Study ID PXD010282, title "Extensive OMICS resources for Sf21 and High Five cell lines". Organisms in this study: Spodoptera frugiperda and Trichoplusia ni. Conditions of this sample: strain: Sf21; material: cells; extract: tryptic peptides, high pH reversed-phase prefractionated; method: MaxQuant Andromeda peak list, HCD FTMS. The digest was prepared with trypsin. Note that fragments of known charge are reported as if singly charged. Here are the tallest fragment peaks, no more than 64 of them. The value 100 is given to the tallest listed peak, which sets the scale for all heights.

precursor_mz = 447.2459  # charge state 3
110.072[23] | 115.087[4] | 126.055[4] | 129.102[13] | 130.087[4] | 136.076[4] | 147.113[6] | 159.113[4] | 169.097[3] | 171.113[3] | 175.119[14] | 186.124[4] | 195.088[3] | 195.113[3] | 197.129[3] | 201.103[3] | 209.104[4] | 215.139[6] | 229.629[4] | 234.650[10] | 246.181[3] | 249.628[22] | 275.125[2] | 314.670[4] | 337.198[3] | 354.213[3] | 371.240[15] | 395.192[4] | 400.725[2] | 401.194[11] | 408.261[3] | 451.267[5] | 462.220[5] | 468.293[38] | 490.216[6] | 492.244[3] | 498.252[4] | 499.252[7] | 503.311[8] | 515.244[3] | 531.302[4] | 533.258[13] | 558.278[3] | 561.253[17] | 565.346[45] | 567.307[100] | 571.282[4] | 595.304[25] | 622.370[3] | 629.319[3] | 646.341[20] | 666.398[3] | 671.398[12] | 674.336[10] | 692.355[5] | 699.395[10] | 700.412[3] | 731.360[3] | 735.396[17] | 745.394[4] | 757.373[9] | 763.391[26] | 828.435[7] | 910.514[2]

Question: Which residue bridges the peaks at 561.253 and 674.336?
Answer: A residue mass of 113.084, that of leucine or isoleucine (L/I), matches the observed gap of 113.083.

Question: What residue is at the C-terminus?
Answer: Arginine (R).

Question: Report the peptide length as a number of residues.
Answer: It contains 13 residues.

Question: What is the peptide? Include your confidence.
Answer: GGTHHALTPPPVR (99%)

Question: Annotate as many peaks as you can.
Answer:
| m/z | ion |
|---|---|
| 175.119 | y(1) |
| 371.240 | y(3) |
| 186.124 | y(3) 2+ |
| 468.293 | y(4) |
| 234.650 | y(4) 2+ |
| 565.346 | y(5) |
| 666.398 | y(6) |
| 490.216 | b(5) |
| 561.253 | b(6) |
| 674.336 | b(7) |
| 354.213 | y(3)-NH3 |
| 451.267 | y(4)-NH3 |
| 757.373 | b(8)-H2O |
| 462.220 | a(5) |
| 533.258 | a(6) |
| 646.341 | a(7) |
| 110.072 | H immonium |

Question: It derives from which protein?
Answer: Dynactin subunit 1 (LOC126912239, A0A9R0E504, Spodoptera frugiperda), residues 1093 to 1105.

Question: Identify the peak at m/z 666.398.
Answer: Identity of m/z 666.398: y(6) - the last 6 residues (TPPPVR), charge 1+.